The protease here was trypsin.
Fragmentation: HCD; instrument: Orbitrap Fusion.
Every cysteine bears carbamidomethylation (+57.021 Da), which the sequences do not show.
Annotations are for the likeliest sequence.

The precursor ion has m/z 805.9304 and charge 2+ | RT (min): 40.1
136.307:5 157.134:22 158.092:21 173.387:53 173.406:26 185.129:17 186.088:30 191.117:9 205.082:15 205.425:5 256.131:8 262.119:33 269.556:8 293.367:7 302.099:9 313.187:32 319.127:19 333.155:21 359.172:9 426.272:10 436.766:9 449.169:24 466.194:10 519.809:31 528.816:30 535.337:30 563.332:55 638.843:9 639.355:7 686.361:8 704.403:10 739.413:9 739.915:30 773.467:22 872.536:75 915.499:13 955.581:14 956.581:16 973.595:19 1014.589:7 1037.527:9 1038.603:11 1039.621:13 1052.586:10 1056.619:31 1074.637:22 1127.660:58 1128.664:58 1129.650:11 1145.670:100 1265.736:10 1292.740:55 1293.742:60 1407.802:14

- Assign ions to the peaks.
  157.134 a2, 158.092 NA-CO internal, 185.129 b2, 186.088 NA internal, 205.082 y2, 262.119 FN internal, 302.099 y3-NH3, 313.187 b3, 319.127 y3, 333.155 AFN internal, 426.272 b4, 449.169 y4-NH3, 466.194 y4, 528.816 b10-H2O 2+, 535.337 a5, 563.332 b5, 739.413 b14 2+, 773.467 b7, 872.536 b8, 955.581 b9-H2O, 956.581 b9-H2O M+1, 1056.619 b10-H2O, 1074.637 b10, 1127.660 b11-H2O, 1128.664 b11-H2O M+1, 1145.670 b11, 1292.740 b12, 1293.742 b12 M+1

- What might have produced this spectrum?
  AIQIHPLVTTAFNAD (99%)

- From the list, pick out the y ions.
  y2, y3 and y4.

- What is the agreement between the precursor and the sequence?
  The calculated m/z comes out at 805.9305, for an error of -0.1 ppm.